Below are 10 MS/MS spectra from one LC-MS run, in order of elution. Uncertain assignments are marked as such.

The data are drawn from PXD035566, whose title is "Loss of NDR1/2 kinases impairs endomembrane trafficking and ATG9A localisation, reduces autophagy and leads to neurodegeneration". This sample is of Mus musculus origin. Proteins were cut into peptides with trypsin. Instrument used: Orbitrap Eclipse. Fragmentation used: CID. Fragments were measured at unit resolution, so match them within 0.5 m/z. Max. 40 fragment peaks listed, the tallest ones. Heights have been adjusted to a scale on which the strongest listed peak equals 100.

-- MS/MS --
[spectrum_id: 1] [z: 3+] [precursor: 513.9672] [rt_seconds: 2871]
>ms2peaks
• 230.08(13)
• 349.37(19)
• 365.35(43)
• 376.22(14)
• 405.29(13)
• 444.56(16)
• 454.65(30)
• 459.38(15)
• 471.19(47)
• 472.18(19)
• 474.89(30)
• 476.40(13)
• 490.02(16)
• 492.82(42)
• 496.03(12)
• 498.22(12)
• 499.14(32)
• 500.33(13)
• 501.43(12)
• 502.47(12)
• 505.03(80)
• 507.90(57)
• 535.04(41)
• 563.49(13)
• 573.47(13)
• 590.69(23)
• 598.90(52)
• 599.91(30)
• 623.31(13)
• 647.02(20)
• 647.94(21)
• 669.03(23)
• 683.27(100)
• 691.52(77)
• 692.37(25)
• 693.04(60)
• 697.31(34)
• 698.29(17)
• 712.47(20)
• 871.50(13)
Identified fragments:
471.19,y5
697.31,y7 +PE
349.37,y7²⁺
590.69,y11²⁺
573.47,b3 +[TMT6plex]-ELT
365.35,b4²⁺ +R
535.04,b7²⁺ +LPE
563.49,b8²⁺ +G
598.90,b9²⁺ +A
683.27,b11²⁺ +PA
507.90,parent-H2O³⁺
698.29,y7 isotope
Interpretation: [TMT6plex]-ELTRLPEGAPAR picked at isotope +1 (0.99)
Modifications: a TMT 6/10/11-plex tag on the N-terminus | Calculated monoisotopic mass: 1537.8779 Da | Matched intensity: 40% | Order taken from the database: L2-T3, P6-E7, P10-A11

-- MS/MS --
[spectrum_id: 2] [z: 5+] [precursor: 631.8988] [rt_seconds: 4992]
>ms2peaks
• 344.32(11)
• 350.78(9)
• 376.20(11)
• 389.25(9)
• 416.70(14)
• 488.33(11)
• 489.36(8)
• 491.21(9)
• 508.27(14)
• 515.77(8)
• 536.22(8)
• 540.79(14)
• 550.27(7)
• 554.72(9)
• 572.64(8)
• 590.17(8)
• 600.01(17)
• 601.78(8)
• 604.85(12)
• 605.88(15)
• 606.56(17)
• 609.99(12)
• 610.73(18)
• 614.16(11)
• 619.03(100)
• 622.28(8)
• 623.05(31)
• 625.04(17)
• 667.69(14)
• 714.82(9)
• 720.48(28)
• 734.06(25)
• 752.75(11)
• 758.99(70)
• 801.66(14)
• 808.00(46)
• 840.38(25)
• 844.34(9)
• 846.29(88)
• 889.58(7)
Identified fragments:
625.04,y5
846.29,y21³⁺
619.03,b3 +[TMT6plex]-NFQ
734.06,b4 +D
491.21,b2 or y13-H2O³⁺
Interpretation: [TMT6plex]-NFQDFDC[Carbamidomethyl]QEHDIETPHGMVHVTIR picked at isotope +1 (0.98)
Modifications: a TMT 6/10/11-plex tag on the N-terminus and carbamidomethylation on C7 | Calculated monoisotopic mass: 3153.4599 Da | Matched intensity: 31% | Order taken from the database: N1-Q3, F5-V19, H20-R24

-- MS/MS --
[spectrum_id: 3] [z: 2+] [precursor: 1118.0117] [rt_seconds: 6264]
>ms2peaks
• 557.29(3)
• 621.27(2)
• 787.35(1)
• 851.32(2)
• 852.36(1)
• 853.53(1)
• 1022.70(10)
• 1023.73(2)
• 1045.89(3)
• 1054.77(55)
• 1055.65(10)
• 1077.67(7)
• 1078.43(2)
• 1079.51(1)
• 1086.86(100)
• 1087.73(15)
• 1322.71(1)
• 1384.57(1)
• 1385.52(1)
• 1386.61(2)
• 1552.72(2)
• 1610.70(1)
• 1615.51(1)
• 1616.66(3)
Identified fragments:
621.27,b3 +[TMT6plex]-M[Oxidation]ED
851.32,b5 +TE
1077.67,b7-H2O
852.36,b5 isotope
Interpretation: [TMT6plex]-M[Oxidation]EDTEPFSAELLSAM[Dioxidation]MR (0.20); or [TMT6plex]-M[Oxidation]EDTEPFSAELLSAMM[Dioxidation]R (0.20); or none of these (0.60)

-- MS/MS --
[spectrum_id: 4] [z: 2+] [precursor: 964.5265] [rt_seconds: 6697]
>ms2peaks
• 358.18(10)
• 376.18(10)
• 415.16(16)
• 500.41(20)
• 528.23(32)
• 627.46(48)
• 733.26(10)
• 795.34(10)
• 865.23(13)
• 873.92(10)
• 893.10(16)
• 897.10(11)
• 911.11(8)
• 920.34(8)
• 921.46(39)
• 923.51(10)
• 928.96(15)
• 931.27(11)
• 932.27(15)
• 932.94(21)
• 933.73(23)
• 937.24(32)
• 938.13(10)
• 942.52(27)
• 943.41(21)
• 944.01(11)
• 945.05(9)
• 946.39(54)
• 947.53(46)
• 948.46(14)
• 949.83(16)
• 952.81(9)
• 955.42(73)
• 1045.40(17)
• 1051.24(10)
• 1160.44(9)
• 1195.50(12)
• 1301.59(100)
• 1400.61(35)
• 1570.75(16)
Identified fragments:
733.26,y5
1301.59,y11
1400.61,y12 +V
1570.75,y14 +GI
358.18,b1 +[TMT6plex]-Q
415.16,b2 +G
528.23,b3 +I
627.46,b4 +V
795.34,b6 +PA
1195.50,b10
946.39,y7-NH3
500.41,a3
955.42,parent-H2O²⁺
Interpretation: [TMT6plex]-QGIVPAGLTENELW[Oxidation]R (0.35); or none of these (0.65)

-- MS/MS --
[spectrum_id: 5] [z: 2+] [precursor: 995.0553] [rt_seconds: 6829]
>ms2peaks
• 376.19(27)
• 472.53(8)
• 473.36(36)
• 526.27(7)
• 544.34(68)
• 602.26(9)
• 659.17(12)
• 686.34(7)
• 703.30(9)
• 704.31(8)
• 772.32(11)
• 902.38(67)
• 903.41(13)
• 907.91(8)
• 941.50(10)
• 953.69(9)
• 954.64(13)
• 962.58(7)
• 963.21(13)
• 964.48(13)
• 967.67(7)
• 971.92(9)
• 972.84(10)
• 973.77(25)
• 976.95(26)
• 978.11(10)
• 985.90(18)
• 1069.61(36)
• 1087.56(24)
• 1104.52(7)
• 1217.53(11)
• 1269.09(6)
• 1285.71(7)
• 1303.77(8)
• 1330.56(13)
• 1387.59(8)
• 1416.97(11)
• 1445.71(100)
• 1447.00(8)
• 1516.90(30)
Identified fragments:
376.19,y1 +K[TMT6plex]
473.36,y2 +P
544.34,y3 +A
659.17,y4 +D
772.32,y5 +L
1087.56,y7 +W[Oxidation]L
602.26,y8²⁺ +D
1303.77,y9 +T
1416.97,y10 +L
686.34,b4
902.38,b6 +TD
1104.52,b7 +W[Oxidation]
1217.53,b8 +L
1330.56,b9 +L
1445.71,b10 +D
1516.90,b11 +A
526.27,y3-H2O
1285.71,y9-H2O
985.90,parent-H2O²⁺
903.41,b6 isotope
Interpretation: [TMT6plex]-NQTLTDW[Oxidation]LLDAPK[TMT6plex] (0.90)
Modifications: a TMT 6/10/11-plex tag on the N-terminus, oxidation on W7 and a TMT 6/10/11-plex tag on K13 | Calculated monoisotopic mass: 1988.0984 Da | Matched intensity: 67% | Order taken from the database: N1-T3

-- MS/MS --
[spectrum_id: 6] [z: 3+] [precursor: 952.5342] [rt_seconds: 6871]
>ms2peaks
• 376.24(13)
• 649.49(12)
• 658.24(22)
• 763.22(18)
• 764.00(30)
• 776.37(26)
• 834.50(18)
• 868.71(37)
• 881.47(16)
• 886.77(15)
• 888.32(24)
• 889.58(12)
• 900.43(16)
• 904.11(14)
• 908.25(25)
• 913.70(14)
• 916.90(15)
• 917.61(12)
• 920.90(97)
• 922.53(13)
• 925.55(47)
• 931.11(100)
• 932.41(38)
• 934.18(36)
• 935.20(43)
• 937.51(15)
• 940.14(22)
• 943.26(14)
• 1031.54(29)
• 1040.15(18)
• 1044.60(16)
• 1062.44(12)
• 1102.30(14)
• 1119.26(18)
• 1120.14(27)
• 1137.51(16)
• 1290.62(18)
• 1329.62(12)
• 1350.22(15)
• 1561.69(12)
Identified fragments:
376.24,y1 +K[TMT6plex]
658.24,y9²⁺
868.71,y13²⁺
904.11,y14²⁺ +A
932.41,y15²⁺ +G
1040.15,y17²⁺ +QS
776.37,b5
1329.62,b11
917.61,b16-H2O²⁺
Interpretation: [TMT6plex]-GQVFDQSGAPLPNVIVEVQDRK[TMT6plex] picked at isotope +1 (0.85); or none of these (0.15)
Modifications: a TMT 6/10/11-plex tag on the N-terminus and a TMT 6/10/11-plex tag on K22 | Calculated monoisotopic mass: 2853.5754 Da | Matched intensity: 20% | Order taken from the database: G1-D5, Q6-S7, P10-L11, P12-N13, V14-R21

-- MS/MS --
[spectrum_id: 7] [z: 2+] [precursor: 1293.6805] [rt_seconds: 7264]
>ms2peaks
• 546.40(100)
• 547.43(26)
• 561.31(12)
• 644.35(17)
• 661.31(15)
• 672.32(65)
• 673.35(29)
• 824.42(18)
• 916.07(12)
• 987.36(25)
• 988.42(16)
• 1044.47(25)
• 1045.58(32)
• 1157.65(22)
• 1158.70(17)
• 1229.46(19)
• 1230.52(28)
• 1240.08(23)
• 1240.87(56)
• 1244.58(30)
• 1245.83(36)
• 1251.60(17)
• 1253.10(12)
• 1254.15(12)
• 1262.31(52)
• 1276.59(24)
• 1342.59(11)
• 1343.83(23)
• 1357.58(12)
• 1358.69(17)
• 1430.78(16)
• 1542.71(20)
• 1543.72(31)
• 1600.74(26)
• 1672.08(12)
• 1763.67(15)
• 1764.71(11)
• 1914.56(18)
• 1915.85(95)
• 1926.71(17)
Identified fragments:
546.40,y3 +GLK[TMT6plex]
661.31,y4 +N[Deamidated]
824.42,y5 +Y
987.36,y6 +Y
1157.65,y8 +GL
1244.58,y9 +S
1357.58,y10 +L
1542.71,y12 +GQ
672.32,b4
1044.47,b7 +PFQ
1229.46,b9 +GQ
1342.59,b10 +L
644.35,a4 or y4-NH3
547.43,y3 isotope
673.35,b4 isotope
988.42,y6 isotope
1158.70,y8 isotope
Interpretation: [TMT6plex]-EQGQPFQGQLSGLYYN[Deamidated]GLK[TMT6plex] (0.95)
Modifications: a TMT 6/10/11-plex tag on the N-terminus, deamidation on N16 and a TMT 6/10/11-plex tag on K19 | Calculated monoisotopic mass: 2585.3531 Da | Matched intensity: 44% | Order taken from the database: E1-Q4, P5-Q7, G8-Q9, G12-L13, G17-K19

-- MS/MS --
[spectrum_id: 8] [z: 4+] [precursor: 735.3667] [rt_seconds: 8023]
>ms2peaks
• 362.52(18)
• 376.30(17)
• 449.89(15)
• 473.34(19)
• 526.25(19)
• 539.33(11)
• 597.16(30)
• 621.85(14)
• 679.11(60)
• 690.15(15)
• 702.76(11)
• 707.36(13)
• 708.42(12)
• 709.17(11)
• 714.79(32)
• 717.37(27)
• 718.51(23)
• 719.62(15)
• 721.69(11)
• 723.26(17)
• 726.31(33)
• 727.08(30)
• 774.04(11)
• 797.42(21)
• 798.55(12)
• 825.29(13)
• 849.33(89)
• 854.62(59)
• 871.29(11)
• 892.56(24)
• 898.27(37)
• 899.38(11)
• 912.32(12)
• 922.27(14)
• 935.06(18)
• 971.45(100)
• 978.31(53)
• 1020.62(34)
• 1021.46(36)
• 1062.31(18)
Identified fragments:
526.25,y4
597.16,y5 +A
726.31,y6 +E
797.42,y7 +A
898.27,y8 +T
449.89,y8²⁺
912.32,y16²⁺
871.29,b4
849.33,b11²⁺
971.45,b13²⁺ +PF
1020.62,b14²⁺ +V
798.55,y7 isotope
899.38,y8 isotope
Interpretation: [TMT6plex]-WYYELMVDHTEPFVTAEATHLR picked at isotope +1 (0.90)
Modifications: a TMT 6/10/11-plex tag on the N-terminus | Calculated monoisotopic mass: 2936.4370 Da | Matched intensity: 41% | Order taken from the database: W1-E4, L5-M6, V7-E11, P12-F13, T19-R22

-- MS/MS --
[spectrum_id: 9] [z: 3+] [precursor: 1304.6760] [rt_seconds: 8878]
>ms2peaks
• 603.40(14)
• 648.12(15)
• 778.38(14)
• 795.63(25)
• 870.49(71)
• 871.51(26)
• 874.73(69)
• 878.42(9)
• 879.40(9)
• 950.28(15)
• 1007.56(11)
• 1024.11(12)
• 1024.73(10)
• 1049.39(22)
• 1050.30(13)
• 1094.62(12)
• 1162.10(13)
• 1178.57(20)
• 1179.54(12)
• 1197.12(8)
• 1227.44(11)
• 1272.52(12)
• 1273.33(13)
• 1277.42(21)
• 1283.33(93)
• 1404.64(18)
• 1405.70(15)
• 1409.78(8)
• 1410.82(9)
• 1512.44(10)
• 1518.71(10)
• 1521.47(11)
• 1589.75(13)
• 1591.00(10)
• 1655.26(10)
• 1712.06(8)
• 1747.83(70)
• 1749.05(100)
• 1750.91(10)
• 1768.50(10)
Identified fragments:
603.40,y3 +NLK[TMT6plex]
870.49,y6 +PAV
1007.56,y7 +H
1094.62,y8 +S
1409.78,y11 +DSL
1747.83,y15
1162.10,y20²⁺
1197.12,y21²⁺ +A
778.38,b5
950.28,b7 +TA
1049.39,b8 +V
1178.57,b9 +E
1404.64,b11 +IL
1518.71,b12 +N
1589.75,b13 +A
1521.47,b27²⁺
1655.26,b30²⁺ +PAV
1712.06,b31²⁺ +N
1768.50,b32²⁺ +L
1512.44,b27-H2O²⁺
1024.11,y18²⁺ or b17-H2O²⁺
871.51,y6 isotope
1050.30,b8 isotope
1179.54,b9 isotope
1405.70,b11 isotope
1410.82,y11 isotope
Interpretation: [TMT6plex]-C[Carbamidomethyl]AM[Oxidation]GITAVEILNAC[Carbamidomethyl]DEAVPAAVDSLSHPAVNLK[TMT6plex] picked at isotope +1 (0.99)
Modifications: a TMT 6/10/11-plex tag on the N-terminus, carbamidomethylation on C1, oxidation on M3, carbamidomethylation on C14 and a TMT 6/10/11-plex tag on K33 | Calculated monoisotopic mass: 3910.0044 Da | Matched intensity: 53% | Order taken from the database: C1-I5, T6-A7, C14-V18, P19-V22, D23-L25, P28-V30

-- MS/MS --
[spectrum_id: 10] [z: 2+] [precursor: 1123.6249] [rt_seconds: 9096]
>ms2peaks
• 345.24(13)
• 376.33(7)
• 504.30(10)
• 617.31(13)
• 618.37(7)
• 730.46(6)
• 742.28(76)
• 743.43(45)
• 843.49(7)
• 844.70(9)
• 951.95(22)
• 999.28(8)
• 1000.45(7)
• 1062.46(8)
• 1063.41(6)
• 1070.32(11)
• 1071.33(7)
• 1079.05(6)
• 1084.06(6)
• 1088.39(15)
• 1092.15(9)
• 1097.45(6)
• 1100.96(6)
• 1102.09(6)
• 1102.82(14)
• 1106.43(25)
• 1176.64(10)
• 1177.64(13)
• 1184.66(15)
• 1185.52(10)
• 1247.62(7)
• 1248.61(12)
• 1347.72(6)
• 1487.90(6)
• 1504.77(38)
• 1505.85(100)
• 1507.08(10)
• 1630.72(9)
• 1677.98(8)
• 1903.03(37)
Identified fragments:
376.33,y1 +K[TMT6plex]
504.30,y2 +Q
617.31,y3 +L
730.46,y4 +L
843.49,y5 +L
1176.64,y8 +GFE
1247.62,y9 +A
1504.77,y12 +GTV
951.95,y16²⁺
345.24,b1 +[TMT6plex]-D
742.28,b5
999.28,b8 +GTV
1070.32,b9 +A
1487.90,y12-NH3
618.37,y3 isotope
743.43,b5 isotope
1071.33,b9 isotope
Interpretation: [TMT6plex]-DPQGN[Deamidated]GTVAGFELLLQK[TMT6plex] (0.95)
Modifications: a TMT 6/10/11-plex tag on the N-terminus, deamidation on N5 and a TMT 6/10/11-plex tag on K17 | Calculated monoisotopic mass: 2245.2360 Da | Matched intensity: 46% | Order taken from the database: P2-N5, G6-V8, G10-E12